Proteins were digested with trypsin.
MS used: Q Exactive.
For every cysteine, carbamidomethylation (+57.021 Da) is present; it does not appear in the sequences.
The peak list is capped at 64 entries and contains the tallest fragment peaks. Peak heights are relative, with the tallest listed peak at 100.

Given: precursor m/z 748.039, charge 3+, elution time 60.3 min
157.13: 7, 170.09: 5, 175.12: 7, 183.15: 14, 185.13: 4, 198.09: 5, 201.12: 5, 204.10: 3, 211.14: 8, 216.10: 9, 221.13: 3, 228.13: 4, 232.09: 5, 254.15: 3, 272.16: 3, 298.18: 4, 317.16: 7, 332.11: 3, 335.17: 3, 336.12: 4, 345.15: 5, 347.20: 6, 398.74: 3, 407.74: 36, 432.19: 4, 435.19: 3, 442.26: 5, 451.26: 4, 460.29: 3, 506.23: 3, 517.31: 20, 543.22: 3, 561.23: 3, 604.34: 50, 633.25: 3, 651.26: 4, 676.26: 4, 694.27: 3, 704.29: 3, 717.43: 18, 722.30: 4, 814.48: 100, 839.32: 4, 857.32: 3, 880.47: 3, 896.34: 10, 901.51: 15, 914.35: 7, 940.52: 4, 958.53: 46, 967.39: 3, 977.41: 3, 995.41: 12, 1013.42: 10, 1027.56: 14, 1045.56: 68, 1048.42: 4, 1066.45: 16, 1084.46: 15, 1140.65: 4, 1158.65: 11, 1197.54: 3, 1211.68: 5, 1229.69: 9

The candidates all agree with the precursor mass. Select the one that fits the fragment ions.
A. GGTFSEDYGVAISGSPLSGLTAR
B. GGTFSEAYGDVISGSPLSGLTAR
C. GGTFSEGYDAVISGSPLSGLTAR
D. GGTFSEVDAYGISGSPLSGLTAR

GGTFSEDYGVAISGSPLSGLTAR, option A. Count the b and y ions that match: 20 for A, 16 for B, 17 for C and 16 for D.

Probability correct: 99%
Peak annotations:
mz,ion
814.48,y8
1045.56,y11
604.34,y6
958.53,y10
407.74,y8^2
517.31,y5
717.43,y7
1066.45,b11-H2O
1084.46,b11
901.51,y9
1027.56,y11-H2O
183.15,int(PL-CO)
995.41,b10-H2O
1158.65,y12
1013.42,b10
896.34,b9-H2O
216.10,b3
1229.69,y13
211.14,int(PL)
914.35,b9
157.13,int(AI-CO)
175.12,y1
347.20,y3
198.09,b3-H2O
442.26,y9-H2O^2
345.15,b4-H2O
1211.68,y13-H2O
232.09,int(SGS)
201.12,int(IS)
940.52,y10-H2O
336.12,int(DYG)
839.32,b8-H2O
185.13,int(AI)
451.26,y9^2
432.19,b5-H2O
298.18,int(SPL)
228.13,int(GVA)
676.26,b7-H2O
398.74,y8-H2O^2
460.29,y4
332.11,int(SED)
254.15,int(AIS-H2O)
561.23,b6-H2O
694.27,b7
1197.54,b12
435.19,int(DYGV)
272.16,int(AIS)